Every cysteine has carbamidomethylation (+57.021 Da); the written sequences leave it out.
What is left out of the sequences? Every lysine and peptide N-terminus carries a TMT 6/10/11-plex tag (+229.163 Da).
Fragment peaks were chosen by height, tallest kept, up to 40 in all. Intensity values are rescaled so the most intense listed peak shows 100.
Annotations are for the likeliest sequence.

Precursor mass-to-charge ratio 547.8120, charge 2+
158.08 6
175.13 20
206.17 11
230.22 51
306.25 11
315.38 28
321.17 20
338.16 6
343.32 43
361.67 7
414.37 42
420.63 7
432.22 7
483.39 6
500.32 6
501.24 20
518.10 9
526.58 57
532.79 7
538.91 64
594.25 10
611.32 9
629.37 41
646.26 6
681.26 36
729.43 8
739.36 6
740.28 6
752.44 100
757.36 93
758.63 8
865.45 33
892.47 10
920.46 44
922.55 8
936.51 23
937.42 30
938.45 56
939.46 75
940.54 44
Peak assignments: 175.13 = y1 | 338.16 = y2 | 594.25 = y4 | 681.26 = y5 | 752.44 = y6 | 343.32 = b1 | 414.37 = b2 | 501.24 = b3 | 629.37 = b4 | 757.36 = b5 | 920.46 = b6 | 158.08 = y1-NH3 | 321.17 = y2-NH3 | 483.39 = b3-H2O | 611.32 = b4-H2O | 739.36 = b5-H2O | 315.38 = a1 | 729.43 = a5 | 892.47 = a6 | 538.91 = precursor-H2O 2+
Peptide candidates: {"LASQQYR": "99%"}
Modified residues: only the fixed ones | Molecular formula: C45[13C]4H80N13[15N]O14 | Bond coverage: 6 of 6 | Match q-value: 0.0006 | Protein: SET domain-containing protein (PAPYR_6478, A0ABQ8UF85) | Observed mass: 1093.609 Da | Residues the ladder does not order: none

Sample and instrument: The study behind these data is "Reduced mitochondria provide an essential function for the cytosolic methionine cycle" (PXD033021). Organism(s): Paratrimastix pyriformis. Sample details: material: cells; tmt channels: differential centrifugation subcellular fractions (LOPIT). Digestion protease: trypsin. Fragmentation: CID; instrument: Orbitrap Fusion. Fragment tolerance: 0.5 m/z.